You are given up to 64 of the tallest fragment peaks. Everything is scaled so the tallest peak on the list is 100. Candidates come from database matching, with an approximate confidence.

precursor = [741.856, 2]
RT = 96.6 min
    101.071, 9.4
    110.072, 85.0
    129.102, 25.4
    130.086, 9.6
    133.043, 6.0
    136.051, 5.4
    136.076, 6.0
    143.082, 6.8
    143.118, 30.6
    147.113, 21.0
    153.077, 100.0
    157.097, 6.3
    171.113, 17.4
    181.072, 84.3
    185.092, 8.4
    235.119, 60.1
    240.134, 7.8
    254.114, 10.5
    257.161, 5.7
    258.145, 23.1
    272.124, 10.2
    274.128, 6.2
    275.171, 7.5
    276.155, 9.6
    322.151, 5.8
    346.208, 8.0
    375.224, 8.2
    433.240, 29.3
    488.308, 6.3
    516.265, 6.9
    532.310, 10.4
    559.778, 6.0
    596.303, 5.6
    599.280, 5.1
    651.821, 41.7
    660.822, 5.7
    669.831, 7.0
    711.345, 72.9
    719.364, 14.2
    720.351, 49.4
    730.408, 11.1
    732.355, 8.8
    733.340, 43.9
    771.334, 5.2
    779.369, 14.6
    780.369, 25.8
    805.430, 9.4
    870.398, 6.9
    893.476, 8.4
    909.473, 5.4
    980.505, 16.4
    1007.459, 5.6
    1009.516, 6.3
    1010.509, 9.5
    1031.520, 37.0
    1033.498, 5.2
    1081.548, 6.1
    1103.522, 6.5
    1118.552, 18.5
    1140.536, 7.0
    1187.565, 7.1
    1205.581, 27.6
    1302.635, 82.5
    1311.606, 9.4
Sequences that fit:
- [Carbamyl]-HPSSPEC[Carbamidomethyl]LVSAQK: high
PTMs: carbamylation on the N-terminus and carbamidomethylation on C7
Calculated mass: 1481.6933 Da
Share of listed intensity explained: 60%
Bonds covered: 10 of 12
Protein: Nuclear mitotic apparatus protein 1 (NUMA1, Q14980)
Residues: 74-86
Interpreted peaks:
* 147.11 = y1
* 275.17 = y2
* 346.21 = y3
* 433.24 = y4
* 532.31 = y5
* 805.43 = y7
* 1031.52 = y9
* 516.27 = y9++
* 1118.55 = y10
* 559.78 = y10++
* 1205.58 = y11
* 1302.64 = y12
* 651.82 = y12++
* 181.07 = b1
* 129.10 = y1-H2O
* 130.09 = y1-NH3
* 257.16 = y2-H2O
* 258.15 = y2-NH3
* 1187.57 = y11-H2O
* 153.08 = a1
* 733.34 = precursor-NH3++
* 157.10 = internal PS-CO
* 185.09 = internal PS
* 254.11 = internal PSS-H2O
* 272.12 = internal PSS
* 101.07 = immonium Q
* 110.07 = immonium H
* 133.04 = immonium C(cam)

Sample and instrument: Sample source (organism): Homo sapiens. Conditions of this sample: material: cell line; strain: SNU119. Enzyme used for proteolysis: trypsin. Precursor fragmentation: HCD.